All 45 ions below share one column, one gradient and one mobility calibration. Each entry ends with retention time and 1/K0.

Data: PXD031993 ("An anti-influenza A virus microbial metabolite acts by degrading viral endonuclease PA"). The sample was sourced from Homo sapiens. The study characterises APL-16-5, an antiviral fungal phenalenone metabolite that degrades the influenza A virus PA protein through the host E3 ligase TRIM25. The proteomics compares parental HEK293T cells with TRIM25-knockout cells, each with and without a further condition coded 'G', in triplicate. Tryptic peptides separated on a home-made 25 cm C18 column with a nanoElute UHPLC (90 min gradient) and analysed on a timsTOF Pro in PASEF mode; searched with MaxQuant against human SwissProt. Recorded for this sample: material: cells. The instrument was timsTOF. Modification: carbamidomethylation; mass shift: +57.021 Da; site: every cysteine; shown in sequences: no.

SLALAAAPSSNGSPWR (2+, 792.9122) RT 39.5 min; 1/K0 = 1.107
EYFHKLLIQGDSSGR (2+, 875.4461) RT 37.2 min; 1/K0 = 1.103
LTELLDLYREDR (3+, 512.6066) RT 54.1 min; 1/K0 = 0.835
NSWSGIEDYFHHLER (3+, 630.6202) RT 62.0 min; 1/K0 = 0.874
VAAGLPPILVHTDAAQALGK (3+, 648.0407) RT 61.6 min; 1/K0 = 0.897
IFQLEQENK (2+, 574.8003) RT 31.1 min; 1/K0 = 0.902
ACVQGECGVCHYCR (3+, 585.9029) RT 11.1 min; 1/K0 = 0.862
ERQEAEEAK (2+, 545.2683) RT 1.4 min; 1/K0 = 0.855
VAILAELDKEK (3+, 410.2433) RT 41.3 min; 1/K0 = 0.777
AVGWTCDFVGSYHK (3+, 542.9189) RT 44.8 min; 1/K0 = 0.836
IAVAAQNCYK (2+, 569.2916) RT 15.8 min; 1/K0 = 0.914
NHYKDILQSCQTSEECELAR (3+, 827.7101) RT 29.7 min; 1/K0 = 0.957
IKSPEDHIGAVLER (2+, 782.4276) RT 27.7 min; 1/K0 = 1.042
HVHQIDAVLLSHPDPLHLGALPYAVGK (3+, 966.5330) RT 63.8 min; 1/K0 = 1.095
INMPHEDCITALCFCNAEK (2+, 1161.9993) RT 53.3 min; 1/K0 = 1.253
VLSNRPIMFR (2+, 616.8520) RT 31.5 min; 1/K0 = 0.963
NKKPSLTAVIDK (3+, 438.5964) RT 17.6 min; 1/K0 = 0.777
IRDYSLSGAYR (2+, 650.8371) RT 22.2 min; 1/K0 = 0.968
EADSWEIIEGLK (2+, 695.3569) RT 65.9 min; 1/K0 = 0.977
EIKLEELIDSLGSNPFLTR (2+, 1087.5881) RT 87.8 min; 1/K0 = 1.251
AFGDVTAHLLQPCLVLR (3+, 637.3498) RT 74.2 min; 1/K0 = 0.916
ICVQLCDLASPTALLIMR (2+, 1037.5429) RT 86.0 min; 1/K0 = 1.217
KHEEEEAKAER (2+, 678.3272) RT 1.0 min; 1/K0 = 0.914
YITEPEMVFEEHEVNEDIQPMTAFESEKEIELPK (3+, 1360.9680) RT 76.4 min; 1/K0 = 1.344
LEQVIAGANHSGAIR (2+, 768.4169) RT 21.3 min; 1/K0 = 1.089
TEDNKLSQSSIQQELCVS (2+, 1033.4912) RT 44.0 min; 1/K0 = 1.181
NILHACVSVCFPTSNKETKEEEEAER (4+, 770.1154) RT 37.6 min; 1/K0 = 1.014
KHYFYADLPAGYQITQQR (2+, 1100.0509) RT 43.8 min; 1/K0 = 1.254
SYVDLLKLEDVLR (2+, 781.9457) RT 78.7 min; 1/K0 = 1.123
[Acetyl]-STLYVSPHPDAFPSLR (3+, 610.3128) RT 64.2 min; 1/K0 = 0.940
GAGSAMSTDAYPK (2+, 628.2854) RT 16.3 min; 1/K0 = 0.953
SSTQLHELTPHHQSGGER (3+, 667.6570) RT 7.4 min; 1/K0 = 0.877
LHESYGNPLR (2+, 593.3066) RT 17.6 min; 1/K0 = 0.914
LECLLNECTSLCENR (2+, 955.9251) RT 45.4 min; 1/K0 = 1.152
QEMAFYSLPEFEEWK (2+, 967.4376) RT 80.2 min; 1/K0 = 1.137
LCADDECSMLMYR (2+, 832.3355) RT 46.0 min; 1/K0 = 1.072
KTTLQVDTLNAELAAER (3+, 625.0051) RT 43.7 min; 1/K0 = 0.860
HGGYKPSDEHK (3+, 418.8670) RT 2.4 min; 1/K0 = 0.760
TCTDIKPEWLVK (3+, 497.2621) RT 42.4 min; 1/K0 = 0.835
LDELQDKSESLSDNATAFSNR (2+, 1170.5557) RT 36.9 min; 1/K0 = 1.272
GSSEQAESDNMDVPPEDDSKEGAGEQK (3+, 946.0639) RT 15.3 min; 1/K0 = 1.001
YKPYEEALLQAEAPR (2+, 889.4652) RT 42.6 min; 1/K0 = 1.108
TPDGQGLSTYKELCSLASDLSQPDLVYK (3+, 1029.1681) RT 80.1 min; 1/K0 = 1.080
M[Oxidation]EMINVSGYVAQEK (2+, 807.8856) RT 43.8 min; 1/K0 = 1.079
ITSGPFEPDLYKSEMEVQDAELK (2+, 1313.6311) RT 61.6 min; 1/K0 = 1.345